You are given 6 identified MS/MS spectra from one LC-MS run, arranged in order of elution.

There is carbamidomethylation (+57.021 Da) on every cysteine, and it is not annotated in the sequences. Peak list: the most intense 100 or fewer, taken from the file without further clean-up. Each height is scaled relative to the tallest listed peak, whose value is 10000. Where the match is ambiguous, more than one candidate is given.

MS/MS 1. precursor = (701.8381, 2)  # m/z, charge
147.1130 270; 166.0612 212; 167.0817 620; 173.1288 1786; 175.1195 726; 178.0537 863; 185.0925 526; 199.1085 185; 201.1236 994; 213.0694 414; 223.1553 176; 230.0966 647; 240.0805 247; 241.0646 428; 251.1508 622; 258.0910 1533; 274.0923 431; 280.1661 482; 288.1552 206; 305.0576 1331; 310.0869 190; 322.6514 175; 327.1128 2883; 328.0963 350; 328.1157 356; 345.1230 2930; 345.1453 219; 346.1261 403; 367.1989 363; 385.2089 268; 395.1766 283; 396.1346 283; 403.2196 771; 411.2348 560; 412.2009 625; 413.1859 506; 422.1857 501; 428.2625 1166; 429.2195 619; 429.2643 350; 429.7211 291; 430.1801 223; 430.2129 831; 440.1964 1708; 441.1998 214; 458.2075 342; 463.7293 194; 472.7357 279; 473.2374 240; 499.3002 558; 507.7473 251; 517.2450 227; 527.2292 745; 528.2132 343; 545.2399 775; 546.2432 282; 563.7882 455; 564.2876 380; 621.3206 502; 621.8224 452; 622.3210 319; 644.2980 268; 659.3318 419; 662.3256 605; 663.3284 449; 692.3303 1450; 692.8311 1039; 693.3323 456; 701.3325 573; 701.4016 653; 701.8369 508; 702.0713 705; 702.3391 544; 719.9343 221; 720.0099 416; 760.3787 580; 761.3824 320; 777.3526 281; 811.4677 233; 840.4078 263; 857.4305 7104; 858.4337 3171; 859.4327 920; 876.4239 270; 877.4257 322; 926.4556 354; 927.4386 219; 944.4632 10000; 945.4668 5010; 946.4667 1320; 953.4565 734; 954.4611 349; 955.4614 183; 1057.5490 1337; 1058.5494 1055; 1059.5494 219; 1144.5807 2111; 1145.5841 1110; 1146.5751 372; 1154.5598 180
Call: CPSISPTCAPGVR as its M+1 isotope (almost certain, 99%)
Fragment ions: internal PS-H2O 167.08; internal SI-CO 173.13; y1 175.12; internal PS 185.09; internal PT 199.11; internal SI 201.12; a2 230.10; b2-H2O 240.08; b2 258.09; internal SIS 288.16; b3-H2O 327.11; b3-H2O iso1 328.12; b3 345.12; b3 iso1 346.13; internal PSIS 385.21; y4-NH3 411.23; y4 428.26; y8++ 429.22; y4 iso1 429.26; y8++ iso1 429.72; a4 430.21; b4-H2O 440.20; b4-H2O iso1 441.20; b4 458.21; y9-H2O++ 463.73; y9++ 472.74; y9++ iso1 473.24; y5 499.30; a5 517.25; b5-H2O 527.23; b5 545.24; b5 iso1 546.24; y11-H2O++ 563.79; y11-H2O++ iso1 564.29; y12++ 621.32; y12++ iso1 621.82; y12++ iso2 622.32; y6 659.33; precursor-H2O++ 692.33; precursor-H2O++ iso1 692.83; precursor-H2O++ iso2 693.33; precursor++ 701.33; precursor++ iso1 701.84; precursor++ iso2 702.34; y7 760.38; y7 iso1 761.38; y8-NH3 840.41; y8 857.43; y8 iso1 858.43; y8 iso2 859.43; y9-H2O 926.46; y9-NH3 927.44; y9 944.46; y9 iso1 945.47; y9 iso2 946.47; y10 1057.55; y10 iso1 1058.55; y10 iso2 1059.55; y11 1144.58; y11 iso1 1145.58

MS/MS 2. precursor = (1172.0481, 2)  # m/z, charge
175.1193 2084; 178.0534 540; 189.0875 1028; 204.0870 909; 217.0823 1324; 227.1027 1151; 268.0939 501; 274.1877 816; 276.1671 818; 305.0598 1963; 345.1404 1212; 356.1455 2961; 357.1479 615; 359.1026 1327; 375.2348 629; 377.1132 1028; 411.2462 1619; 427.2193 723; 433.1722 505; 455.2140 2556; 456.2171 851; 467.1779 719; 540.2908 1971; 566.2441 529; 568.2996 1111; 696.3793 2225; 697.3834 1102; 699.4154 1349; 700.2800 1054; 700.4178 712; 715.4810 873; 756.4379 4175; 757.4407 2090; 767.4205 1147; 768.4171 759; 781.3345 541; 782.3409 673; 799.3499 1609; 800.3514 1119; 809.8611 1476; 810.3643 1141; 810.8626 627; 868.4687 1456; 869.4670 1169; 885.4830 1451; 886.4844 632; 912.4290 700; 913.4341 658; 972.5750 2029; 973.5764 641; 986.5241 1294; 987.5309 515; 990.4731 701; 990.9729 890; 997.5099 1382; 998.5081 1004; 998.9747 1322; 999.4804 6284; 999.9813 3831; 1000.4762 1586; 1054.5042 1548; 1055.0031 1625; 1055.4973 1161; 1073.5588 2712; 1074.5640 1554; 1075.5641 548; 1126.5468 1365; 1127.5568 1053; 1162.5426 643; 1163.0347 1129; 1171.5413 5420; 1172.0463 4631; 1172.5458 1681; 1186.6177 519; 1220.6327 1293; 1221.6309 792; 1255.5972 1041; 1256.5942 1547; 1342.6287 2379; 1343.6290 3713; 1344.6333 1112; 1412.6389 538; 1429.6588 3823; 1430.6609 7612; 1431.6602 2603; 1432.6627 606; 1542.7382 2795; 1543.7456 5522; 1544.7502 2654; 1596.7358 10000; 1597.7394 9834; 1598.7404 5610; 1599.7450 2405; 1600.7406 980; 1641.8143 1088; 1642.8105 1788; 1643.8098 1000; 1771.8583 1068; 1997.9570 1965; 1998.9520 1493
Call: SEQPEEVLSSEEETAGVEHVR as its M+2 isotope (almost certain, 99%)
Fragment ions: y1 175.12; a2 189.09; b2 217.08; y2 274.19; b3 345.14; internal PEE 356.15; internal PEE iso1 357.15; y3 411.25; internal PEEV 455.21; internal PEEV iso1 456.22; y4 540.29; internal PEEVL 568.30; y6 696.38; y6 iso1 697.38; b6 700.28; y7 767.42; y7 iso1 768.42; b7-H2O 781.33; b7-H2O iso1 782.34; b7 799.35; b7 iso1 800.35; y8 868.47; y8 iso1 869.47; b8 912.43; b8 iso1 913.43; y18-NH3++ 990.47; y18-NH3++ iso1 990.97; y9 997.51; y9 iso1 998.51; y18++ 998.97; y18++ iso1 999.48; y18++ iso2 999.98; y18++ iso3 1000.48; y19-NH3++ 1054.50; y19-NH3++ iso1 1055.00; y19-NH3++ iso2 1055.50; y10 1126.55; y10 iso1 1127.56; precursor-NH3++ 1162.54; precursor-NH3++ iso1 1163.03; y11 1255.60; y11 iso1 1256.59; y12 1342.63; y12 iso1 1343.63; y12 iso2 1344.63; y13-NH3 1412.64; y13 1429.66; y13 iso1 1430.66; y13 iso2 1431.66; y13 iso3 1432.66; y14 1542.74; y14 iso1 1543.75; y14 iso2 1544.75; y15 1641.81; y15 iso1 1642.81; y15 iso2 1643.81

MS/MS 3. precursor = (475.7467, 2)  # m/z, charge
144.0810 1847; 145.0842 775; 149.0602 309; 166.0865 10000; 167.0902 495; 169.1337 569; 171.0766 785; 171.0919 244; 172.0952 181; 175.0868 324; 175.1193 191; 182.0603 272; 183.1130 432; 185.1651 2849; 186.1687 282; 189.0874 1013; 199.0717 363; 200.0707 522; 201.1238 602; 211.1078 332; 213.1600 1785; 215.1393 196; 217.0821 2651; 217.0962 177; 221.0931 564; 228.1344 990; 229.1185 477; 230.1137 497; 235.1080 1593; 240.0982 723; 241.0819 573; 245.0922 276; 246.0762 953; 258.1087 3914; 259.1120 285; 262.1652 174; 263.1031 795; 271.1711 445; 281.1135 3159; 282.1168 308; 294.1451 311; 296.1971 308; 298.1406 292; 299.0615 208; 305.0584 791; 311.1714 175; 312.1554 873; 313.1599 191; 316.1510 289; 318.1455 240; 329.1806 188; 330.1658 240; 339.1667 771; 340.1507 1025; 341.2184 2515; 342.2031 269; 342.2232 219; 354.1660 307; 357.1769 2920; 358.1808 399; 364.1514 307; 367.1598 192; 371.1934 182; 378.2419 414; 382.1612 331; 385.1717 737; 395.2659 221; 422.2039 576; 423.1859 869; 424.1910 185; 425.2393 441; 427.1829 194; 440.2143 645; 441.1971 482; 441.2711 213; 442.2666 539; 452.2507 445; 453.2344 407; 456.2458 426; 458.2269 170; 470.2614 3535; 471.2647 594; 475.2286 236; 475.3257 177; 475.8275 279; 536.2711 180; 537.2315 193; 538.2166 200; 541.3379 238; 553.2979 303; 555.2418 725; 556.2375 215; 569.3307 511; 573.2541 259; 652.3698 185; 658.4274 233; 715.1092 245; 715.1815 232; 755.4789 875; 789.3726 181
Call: LVQEVTDF (almost certain, 99%)
Fragment ions: y1 166.09; y1 iso1 167.09; a2 185.17; a2 iso1 186.17; b2 213.16; y2-H2O 263.10; y2 281.11; y2 iso1 282.12; internal VTD-H2O 298.14; internal EVT-H2O 312.16; internal EVT-H2O iso1 313.16; internal VTD 316.15; internal EVT 330.17; internal VQE-H2O 339.17; b3 341.22; b3 iso1 342.22; internal VQE 357.18; internal VQE iso1 358.18; y3-H2O 364.15; y3 382.16; a4 442.27; b4-H2O 452.25; b4-NH3 453.23; internal VQEV 456.25; internal QEVT 458.23; b4 470.26; b4 iso1 471.26; a5 541.34; b5 569.33; b6-H2O 652.37

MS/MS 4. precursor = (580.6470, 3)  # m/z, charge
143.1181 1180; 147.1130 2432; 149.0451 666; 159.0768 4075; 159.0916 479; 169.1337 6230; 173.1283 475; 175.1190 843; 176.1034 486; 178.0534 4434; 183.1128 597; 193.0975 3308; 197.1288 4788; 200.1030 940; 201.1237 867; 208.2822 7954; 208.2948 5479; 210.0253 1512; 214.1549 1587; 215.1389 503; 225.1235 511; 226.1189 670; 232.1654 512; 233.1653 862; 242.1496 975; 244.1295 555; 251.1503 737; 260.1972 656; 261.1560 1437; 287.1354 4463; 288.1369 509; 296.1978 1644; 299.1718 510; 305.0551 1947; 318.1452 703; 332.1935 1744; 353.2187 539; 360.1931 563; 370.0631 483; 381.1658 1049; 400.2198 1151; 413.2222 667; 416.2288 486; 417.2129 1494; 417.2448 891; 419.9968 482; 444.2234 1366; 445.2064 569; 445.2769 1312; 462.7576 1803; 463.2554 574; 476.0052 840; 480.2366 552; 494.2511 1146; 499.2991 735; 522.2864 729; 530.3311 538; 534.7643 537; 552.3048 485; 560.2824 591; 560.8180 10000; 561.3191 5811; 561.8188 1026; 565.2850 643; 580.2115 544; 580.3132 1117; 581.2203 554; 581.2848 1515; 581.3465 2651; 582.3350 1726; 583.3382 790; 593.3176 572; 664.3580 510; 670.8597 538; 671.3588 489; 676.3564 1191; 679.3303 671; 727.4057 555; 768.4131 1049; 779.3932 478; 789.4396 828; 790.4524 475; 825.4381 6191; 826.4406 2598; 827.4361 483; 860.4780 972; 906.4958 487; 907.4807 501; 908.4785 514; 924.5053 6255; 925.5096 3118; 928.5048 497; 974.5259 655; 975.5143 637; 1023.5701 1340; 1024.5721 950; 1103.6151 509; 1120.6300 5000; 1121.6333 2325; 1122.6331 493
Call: SAQLGYPVVGWHIANK (almost certain, 99%)
Fragment ions: y1 147.11; b2 159.08; imm W 159.09; internal PV-CO 169.13; internal PV 197.13; internal AQ 200.10; internal QL-CO 214.15; internal QL 242.15; y2-NH3 244.13; internal HI 251.15; y2 261.16; b3 287.14; b3 iso1 288.14; internal PVV 296.20; internal QLG 299.17; internal GYP 318.15; y3 332.19; internal PVVG 353.22; internal YPV 360.19; internal GWH 381.17; b4 400.22; y7++ 413.22; internal GYPV 417.21; y4 445.28; y8++ 462.76; y8++ iso1 463.26; internal VGWH 480.24; internal GWHI 494.25; y10-NH3++ 552.30; y10++ 560.82; y10++ iso1 561.32; y10++ iso2 561.82; y5 582.34; y5 iso1 583.34; y12++ 670.86; y12++ iso1 671.36; internal PVVGWH 676.36; y13++ 727.41; y6 768.41; y7 825.44; y7 iso1 826.44; y8-NH3 907.48; y8-NH3 iso1 908.48; y8 924.51; y8 iso1 925.51; y9 1023.57; y9 iso1 1024.57; y10 1120.63; y10 iso1 1121.63; y10 iso2 1122.63

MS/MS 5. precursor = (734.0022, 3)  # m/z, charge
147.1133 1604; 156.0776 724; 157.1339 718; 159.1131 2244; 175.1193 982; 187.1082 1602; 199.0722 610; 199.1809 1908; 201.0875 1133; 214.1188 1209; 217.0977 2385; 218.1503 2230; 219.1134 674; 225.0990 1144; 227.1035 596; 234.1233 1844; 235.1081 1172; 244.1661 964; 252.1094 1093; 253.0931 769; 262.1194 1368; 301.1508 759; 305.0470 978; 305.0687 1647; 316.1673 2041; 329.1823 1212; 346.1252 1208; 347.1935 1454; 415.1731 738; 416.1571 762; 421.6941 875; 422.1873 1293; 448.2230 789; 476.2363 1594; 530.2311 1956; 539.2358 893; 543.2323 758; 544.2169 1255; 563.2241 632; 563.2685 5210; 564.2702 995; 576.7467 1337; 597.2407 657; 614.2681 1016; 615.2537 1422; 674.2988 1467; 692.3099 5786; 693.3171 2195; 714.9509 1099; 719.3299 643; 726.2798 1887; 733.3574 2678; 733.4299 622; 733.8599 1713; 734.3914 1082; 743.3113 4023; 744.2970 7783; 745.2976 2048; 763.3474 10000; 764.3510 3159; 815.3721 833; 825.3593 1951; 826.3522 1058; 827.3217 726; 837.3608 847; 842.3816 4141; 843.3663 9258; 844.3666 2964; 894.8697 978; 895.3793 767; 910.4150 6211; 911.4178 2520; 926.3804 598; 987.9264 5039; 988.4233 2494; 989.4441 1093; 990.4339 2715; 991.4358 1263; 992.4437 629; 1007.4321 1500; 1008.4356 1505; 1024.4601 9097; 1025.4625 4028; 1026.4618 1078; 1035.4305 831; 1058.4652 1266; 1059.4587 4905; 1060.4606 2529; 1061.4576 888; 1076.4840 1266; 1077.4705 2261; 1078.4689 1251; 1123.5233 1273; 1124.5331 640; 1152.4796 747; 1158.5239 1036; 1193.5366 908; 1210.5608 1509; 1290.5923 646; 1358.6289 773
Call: N(deam)HYQAEVFSVNFAESEEAK (highly likely, 95%)
Fragment ions: y1 147.11; internal SV-CO 159.11; internal SV 187.11; internal AE 201.09; internal VN 214.12; internal FS-H2O 217.10; y2 218.15; internal FA 219.11; a2 225.10; internal NF-CO 234.12; internal FS 235.11; b2 253.09; internal NF 262.12; internal SVN 301.15; y3-H2O 329.18; internal ESE 346.13; y3 347.19; b3 416.16; b7++ 422.19; internal FSVN 448.22; y4 476.24; b9-H2O++ 530.23; b9++ 539.24; b4 544.22; y5 563.27; y5 iso1 564.27; b5-H2O 597.24; b5 615.25; y6-H2O 674.30; y6 692.31; y6 iso1 693.32; b12++ 719.33; b6-H2O 726.28; b6 744.30; b6 iso1 745.30; y7 763.35; y7 iso1 764.35; a7 815.37; b7-H2O 825.36; b7 843.37; b7 iso1 844.37; y8 910.42; y8 iso1 911.42; b8 990.43; b8 iso1 991.44; b8 iso2 992.44; y9-NH3 1007.43; y9-NH3 iso1 1008.44; y9 1024.46; y9 iso1 1025.46; y9 iso2 1026.46; b9-H2O 1059.46; b9-H2O iso1 1060.46; b9-H2O iso2 1061.46; b9 1077.47; b9 iso1 1078.47; y10 1123.52; y10 iso1 1124.53; b10-H2O 1158.52; y11-NH3 1193.54; y11 1210.56

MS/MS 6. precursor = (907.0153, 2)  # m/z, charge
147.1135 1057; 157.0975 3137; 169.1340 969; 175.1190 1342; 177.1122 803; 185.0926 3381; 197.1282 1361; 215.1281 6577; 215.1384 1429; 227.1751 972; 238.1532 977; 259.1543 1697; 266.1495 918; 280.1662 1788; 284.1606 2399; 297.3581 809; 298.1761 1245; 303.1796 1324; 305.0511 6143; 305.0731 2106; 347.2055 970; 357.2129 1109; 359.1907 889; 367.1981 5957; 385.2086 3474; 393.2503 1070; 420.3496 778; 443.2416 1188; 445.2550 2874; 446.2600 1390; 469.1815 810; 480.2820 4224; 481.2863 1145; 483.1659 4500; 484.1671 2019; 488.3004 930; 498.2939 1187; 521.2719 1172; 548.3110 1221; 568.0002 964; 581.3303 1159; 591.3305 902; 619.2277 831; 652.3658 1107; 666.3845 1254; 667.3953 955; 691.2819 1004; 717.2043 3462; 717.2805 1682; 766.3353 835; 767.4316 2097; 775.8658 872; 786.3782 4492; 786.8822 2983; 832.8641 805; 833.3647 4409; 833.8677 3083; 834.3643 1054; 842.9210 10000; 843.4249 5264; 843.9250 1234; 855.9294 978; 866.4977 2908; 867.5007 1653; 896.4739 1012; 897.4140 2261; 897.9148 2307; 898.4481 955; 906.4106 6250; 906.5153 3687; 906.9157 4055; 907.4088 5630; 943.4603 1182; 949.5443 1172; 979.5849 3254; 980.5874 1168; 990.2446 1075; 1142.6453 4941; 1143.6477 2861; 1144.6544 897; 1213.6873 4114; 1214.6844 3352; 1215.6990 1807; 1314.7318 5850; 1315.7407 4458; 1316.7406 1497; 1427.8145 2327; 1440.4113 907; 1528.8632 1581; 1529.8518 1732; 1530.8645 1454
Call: SPVTLTAYIVTSVLGYK as its M+1 isotope (almost certain, 99%)
Fragment ions: y1 147.11; a2 157.10; b2 185.09; b3-H2O 266.15; internal PVT-H2O 280.17; b3 284.16; internal PVT 298.18; a4 357.21; y3 367.20; b4 385.21; y4 480.28; y4 iso1 481.29; b5 498.29; b6-H2O 581.33; b7-H2O 652.37; y6 666.38; y7 767.43; y8 866.50; y8 iso1 867.50; precursor++ 906.52; y9 979.58; y9 iso1 980.59; y10 1142.65; y10 iso1 1143.65; y10 iso2 1144.65; y11 1213.69; y11 iso1 1214.68; y12 1314.73; y12 iso1 1315.74; y12 iso2 1316.74; y13 1427.81; y14 1528.86

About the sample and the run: This sample is of Mus musculus origin. The study tests how amyloid pathology in the 5xFAD Alzheimer's disease mouse model changes the cerebrospinal fluid proteome, using an improved CSF collection method. CSF from 7-month-old 5xFAD mice and wild-type littermates (n = 5 each) was analysed by label-free LC-MS/MS with both data-dependent and data-independent acquisition. Peptides were produced with trypsin as the protease. Spectra from Q Exactive HF, fragmentation method HCD.